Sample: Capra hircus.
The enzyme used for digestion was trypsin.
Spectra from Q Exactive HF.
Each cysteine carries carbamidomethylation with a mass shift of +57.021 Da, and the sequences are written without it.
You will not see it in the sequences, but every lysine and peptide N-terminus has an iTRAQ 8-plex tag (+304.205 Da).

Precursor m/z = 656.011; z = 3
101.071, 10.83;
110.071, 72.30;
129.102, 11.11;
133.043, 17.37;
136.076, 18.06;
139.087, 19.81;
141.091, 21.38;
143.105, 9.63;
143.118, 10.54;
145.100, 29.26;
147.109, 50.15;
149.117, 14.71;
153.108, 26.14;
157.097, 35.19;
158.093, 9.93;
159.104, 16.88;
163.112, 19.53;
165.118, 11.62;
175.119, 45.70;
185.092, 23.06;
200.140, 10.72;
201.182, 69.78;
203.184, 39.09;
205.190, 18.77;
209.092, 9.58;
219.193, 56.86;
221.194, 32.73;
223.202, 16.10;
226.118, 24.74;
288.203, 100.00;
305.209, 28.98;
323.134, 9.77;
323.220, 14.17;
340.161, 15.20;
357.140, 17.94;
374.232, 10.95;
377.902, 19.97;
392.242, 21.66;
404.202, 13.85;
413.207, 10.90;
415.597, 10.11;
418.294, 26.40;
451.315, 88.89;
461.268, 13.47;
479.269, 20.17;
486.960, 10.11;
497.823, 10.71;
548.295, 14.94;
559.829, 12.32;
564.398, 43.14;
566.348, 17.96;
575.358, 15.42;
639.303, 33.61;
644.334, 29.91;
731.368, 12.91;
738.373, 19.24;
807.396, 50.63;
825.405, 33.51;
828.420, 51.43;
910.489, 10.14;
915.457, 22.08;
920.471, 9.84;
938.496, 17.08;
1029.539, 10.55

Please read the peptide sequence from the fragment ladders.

From precursor m/z 656.011 and charge 3+, the neutral mass comes to 1965.011 Da.

From the C-terminus, the y series, with water plus one proton (19.018) as its origin:
y1 175.119: +156.101 = R
y2 288.203: +113.084 = L/I
y 644.334: +356.131 = a gap of unknown composition
y 731.368: +87.034 = S
y 828.420: +97.052 = P
y 915.457: +87.037 = S
From: last y ion; to: whole peptide (MH+); difference: 1050.56 = a gap of unknown composition

b series, read from the N-terminus, starting from a proton (1.007):
b1 392.242: +391.235 = S with the terminal +304.21
b2 479.269: +87.027 = S
b3 639.303: +160.034 = C(+57.02)
b4 738.373: +99.070 = V
b5 825.405: +87.032 = S
b6 938.496: +113.091 = L/I

Between the cleavages of b 938.496 and y 915.457, by the precursor mass: 113.07 = L/I

Putting the steps together: SSCVSLLSPS[356.131 Da]LR. This is not a full sequence. L stands for leucine or isoleucine, which have the same mass.

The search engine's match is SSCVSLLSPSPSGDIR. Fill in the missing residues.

Gap 356.131 -> PSGD (356.133)
The peptide's calculated mass is 1965.014 Da.

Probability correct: 99%
Fragment ions:
y1 175.119
y2 288.203
y6 644.334
y7 731.368
y8 828.420
y9 915.457
b1 392.242
b2 479.269
b3 639.303
b4 738.373
b5 825.405
b6 938.496
y1-NH3 158.093
b2-H2O 461.268
b5-H2O 807.396
b6-H2O 920.471
a6 910.489
internal-PSGD 357.140
C(cam) immonium 133.043